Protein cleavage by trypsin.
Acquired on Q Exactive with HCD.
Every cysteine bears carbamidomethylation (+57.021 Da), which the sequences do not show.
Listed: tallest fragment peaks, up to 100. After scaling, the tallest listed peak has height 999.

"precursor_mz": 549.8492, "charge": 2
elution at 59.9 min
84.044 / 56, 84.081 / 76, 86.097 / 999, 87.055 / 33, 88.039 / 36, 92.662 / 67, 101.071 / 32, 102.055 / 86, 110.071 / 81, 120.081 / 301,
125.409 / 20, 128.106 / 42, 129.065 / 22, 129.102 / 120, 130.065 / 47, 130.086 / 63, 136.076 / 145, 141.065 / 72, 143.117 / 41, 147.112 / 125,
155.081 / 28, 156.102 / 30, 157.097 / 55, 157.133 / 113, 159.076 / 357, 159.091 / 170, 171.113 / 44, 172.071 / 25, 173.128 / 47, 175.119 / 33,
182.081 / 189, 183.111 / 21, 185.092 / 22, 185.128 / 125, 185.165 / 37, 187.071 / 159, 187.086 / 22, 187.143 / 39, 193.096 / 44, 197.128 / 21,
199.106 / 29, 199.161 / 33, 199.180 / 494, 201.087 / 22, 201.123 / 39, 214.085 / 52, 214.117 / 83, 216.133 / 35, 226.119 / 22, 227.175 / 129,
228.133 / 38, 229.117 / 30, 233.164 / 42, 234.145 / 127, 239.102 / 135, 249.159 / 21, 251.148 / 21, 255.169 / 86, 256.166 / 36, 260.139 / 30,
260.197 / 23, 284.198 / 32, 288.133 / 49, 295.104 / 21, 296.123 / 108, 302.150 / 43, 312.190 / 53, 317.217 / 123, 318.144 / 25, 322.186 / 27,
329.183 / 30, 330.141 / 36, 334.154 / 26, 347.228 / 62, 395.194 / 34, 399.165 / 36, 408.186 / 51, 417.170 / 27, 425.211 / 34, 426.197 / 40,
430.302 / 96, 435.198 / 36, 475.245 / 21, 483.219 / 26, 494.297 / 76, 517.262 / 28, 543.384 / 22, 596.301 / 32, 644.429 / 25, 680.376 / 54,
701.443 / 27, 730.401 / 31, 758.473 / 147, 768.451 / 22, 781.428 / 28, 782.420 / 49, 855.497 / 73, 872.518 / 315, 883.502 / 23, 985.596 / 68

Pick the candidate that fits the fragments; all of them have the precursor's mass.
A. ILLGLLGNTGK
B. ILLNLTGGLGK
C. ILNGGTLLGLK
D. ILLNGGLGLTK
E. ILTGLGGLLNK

(C)

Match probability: 99%
Explained peaks: {"y1": 147.112, "y2": 260.197, "y3": 317.217, "y4": 430.302, "y5": 543.384, "y6": 644.429, "y7": 701.443, "y8": 758.473, "y9": 872.518, "y10": 985.596, "b2": 227.175, "y1-H2O": 129.102, "y1-NH3": 130.086, "y9-NH3": 855.497, "a2": 199.180, "internal LLG": 284.198, "internal GGTL": 329.183, "internal NGGT": 330.141, "imm. K-NH3": 84.081, "imm. L/I": 86.097, "imm. N": 87.055}